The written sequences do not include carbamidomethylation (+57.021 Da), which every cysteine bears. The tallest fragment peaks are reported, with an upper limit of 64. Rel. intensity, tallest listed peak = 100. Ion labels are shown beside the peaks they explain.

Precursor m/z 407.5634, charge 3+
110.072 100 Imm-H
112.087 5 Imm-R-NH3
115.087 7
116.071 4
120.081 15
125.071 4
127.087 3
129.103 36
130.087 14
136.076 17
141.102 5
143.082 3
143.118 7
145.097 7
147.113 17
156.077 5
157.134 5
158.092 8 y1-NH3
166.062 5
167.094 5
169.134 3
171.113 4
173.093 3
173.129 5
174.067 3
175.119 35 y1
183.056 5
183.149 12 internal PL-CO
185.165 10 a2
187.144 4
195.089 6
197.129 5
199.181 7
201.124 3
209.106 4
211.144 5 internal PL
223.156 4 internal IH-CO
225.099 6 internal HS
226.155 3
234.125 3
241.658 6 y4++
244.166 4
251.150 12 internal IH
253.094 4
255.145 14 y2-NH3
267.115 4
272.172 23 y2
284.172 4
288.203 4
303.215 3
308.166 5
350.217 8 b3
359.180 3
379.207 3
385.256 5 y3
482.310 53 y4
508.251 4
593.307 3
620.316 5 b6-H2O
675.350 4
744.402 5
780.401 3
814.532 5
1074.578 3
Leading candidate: VIHSNSTPLPR (confidence 0.99)
Modified residues: none | Error: +0.9 ppm | Share of listed intensity explained: 52% | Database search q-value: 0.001

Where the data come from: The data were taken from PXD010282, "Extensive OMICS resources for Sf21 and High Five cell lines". Species in the dataset: Spodoptera frugiperda and Trichoplusia ni. Sample conditions: strain: Sf21; material: cells; extract: tryptic peptides, high pH reversed-phase prefractionated; method: MaxQuant Andromeda peak list, HCD FTMS. enzyme=trypsin. Where isotope peaks gave a fragment's charge, it was converted to its singly charged m/z.